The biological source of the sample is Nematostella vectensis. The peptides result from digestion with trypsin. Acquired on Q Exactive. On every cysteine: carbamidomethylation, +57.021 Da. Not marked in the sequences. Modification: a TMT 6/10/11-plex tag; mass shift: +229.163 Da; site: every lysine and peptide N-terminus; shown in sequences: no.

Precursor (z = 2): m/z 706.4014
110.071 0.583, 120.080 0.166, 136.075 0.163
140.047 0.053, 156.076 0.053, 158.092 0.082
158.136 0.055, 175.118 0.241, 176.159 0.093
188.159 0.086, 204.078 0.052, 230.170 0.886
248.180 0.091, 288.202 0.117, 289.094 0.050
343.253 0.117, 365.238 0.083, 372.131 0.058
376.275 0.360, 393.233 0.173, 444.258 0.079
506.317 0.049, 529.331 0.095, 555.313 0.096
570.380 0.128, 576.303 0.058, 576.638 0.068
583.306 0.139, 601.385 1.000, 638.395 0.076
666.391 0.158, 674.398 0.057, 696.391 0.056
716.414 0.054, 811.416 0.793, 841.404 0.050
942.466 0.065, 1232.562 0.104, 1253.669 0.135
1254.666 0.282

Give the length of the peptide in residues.
The peptide has 7 residues.

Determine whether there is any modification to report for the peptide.
Yes. Modification entry: oxidation to kynurenine on W2.

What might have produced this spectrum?
YW[+3.9949]LDPQK
ID confidence: very likely, 90%
Other contenders: none close

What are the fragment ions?
ion	m/z
imm(Y)	136.08
intact tag	230.17
a1	365.24
y1	376.28
b1	393.23
a2	555.31
b2	583.31
y3	601.39
b3	696.39
y4	716.41
b4	811.42

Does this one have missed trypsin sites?
Missed cleavages: none.

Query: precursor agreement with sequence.
The m/z should be 706.4029 in theory, so the error is -2.2 ppm.

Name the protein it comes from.
FERM domain-containing protein (NEMVEDRAFT_v1g21807, A7SJJ3), residues 37 to 43.

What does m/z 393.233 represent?
At m/z 393.233 the ion is b1, which denotes the first residue (Y), charge 1+.